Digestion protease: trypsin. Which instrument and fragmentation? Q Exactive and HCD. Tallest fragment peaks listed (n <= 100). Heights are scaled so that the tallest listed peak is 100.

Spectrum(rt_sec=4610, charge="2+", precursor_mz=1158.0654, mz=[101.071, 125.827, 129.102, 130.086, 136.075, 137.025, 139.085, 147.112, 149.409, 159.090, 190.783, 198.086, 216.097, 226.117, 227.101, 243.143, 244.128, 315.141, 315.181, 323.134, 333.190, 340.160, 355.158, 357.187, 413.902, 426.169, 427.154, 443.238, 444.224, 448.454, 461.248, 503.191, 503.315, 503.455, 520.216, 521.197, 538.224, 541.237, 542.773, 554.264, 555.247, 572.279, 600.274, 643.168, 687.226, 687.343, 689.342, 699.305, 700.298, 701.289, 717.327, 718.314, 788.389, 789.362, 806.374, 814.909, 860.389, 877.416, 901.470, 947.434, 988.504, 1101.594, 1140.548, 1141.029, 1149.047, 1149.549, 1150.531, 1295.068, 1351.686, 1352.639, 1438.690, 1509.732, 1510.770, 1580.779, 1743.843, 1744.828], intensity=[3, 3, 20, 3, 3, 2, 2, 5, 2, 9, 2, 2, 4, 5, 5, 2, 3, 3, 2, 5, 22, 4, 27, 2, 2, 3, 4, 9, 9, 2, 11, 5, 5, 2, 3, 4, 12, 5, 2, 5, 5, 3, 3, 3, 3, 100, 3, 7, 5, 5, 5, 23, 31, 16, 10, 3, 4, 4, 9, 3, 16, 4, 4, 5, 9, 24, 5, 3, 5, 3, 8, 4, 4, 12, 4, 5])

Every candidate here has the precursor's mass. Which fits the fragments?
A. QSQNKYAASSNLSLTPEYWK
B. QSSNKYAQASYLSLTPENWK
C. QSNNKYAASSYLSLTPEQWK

Answer: C
Matches (b and y ions) = 3 for A, 3 for B and 16 for C.

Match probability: 99%
What each peak is: 147.112: y1+, 333.190: y2+, 461.248: y3+, 687.343: y5+, 788.389: y6+, 901.470: y7+, 988.504: y8+, 1101.594: y9+, 1351.686: y11+, 1509.732: y13+, 1580.779: y14+, 1743.843: y15+, 216.097: b2+, 572.279: b5+, 806.374: b7+, 877.416: b8+, 129.102: y1-H2O+, 130.086: y1-NH3+, 315.181: y2-H2O+, 443.238: y3-H2O+, 444.224: y3-NH3+, 198.086: b2-H2O+, 426.169: b4-H2O+, 427.154: b4-NH3+, 554.264: b5-H2O+, 555.247: b5-NH3+, 717.327: b6-H2O+, 718.314: b6-NH3+, 860.389: b8-NH3+, 699.305: b13-NH3++, 101.071: a1+, 1149.047: precursor-H2O++, 1149.549: precursor-NH3++, 227.101: internal PE, 243.143: internal NK, 315.141: internal QW, 355.158: internal PEQ, 357.187: internal NNK, 541.237: internal PEQW, 136.075: Y immonium, 159.090: W immonium